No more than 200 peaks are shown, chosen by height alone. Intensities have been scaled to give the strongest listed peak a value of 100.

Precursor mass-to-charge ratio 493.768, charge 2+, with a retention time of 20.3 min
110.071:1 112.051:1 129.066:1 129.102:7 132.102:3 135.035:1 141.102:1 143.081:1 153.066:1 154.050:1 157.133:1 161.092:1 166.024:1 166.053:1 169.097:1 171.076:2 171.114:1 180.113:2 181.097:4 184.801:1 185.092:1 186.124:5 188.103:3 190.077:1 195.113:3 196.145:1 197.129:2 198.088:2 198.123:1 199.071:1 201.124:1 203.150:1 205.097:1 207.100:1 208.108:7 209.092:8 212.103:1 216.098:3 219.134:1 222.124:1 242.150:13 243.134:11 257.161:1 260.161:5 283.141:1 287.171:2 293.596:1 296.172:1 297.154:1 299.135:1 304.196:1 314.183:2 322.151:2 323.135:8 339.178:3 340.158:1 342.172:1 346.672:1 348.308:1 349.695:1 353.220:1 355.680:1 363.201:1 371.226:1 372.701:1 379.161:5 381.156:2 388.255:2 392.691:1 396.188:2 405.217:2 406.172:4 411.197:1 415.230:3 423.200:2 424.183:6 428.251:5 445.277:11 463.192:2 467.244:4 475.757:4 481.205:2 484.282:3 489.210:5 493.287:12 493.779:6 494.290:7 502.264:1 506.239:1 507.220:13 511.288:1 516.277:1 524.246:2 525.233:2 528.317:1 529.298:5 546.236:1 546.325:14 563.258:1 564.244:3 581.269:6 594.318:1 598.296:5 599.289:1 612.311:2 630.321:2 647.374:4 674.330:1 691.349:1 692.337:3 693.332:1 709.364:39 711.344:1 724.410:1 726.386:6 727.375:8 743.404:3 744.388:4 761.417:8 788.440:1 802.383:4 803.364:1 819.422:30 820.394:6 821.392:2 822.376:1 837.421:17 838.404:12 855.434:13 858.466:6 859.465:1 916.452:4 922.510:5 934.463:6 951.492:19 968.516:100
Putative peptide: QPNTTGKQL (confident, 99%)
Modifications: none
Bonds covered: 8 of 8
Residues whose order the peaks leave open: none
Matched peaks: y1 132.102, internal GK 186.124, internal NT-28 188.103, internal NT-18 198.088, a2 198.123, b2-18 208.108, b2-17 209.092, internal PN 212.103, internal NT 216.098, y2-18 242.150, y2-17 243.134, internal KQ 257.161, y2 260.161, internal TGK 287.171, internal GKQ 314.183, b3-18 322.151, b3-17 323.135, b3 340.158, b7-17^2 355.680, y3-17 371.226, y7-17^2 372.701, y3 388.255, internal TGKQ 415.230, b4-18 423.200, b4-17 424.183, y4-17 428.251, y4 445.277, b5-18 524.246, b5-17 525.233, y5-18 528.317, y5-17 529.298, y5 546.325, b6-18 581.269, y6 647.374, b7-18 709.364, b7 727.375, y7-18 743.404, y7-17 744.388, y7 761.417, b8-18 837.421, b8-17 838.404, b8 855.434, y8 858.466, y8 13C 859.465

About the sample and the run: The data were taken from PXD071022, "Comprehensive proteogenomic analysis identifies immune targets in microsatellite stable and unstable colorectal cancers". In terms of species, the sample is from Homo sapiens. Sample conditions: material: primary tumor tissue (colon); clinical group: colorectal adenocarcinoma; extract: HLA class I peptides (W6/32 immunoprecipitation). Prep note: protease digestion skipped. Source instrument: Orbitrap Ascend.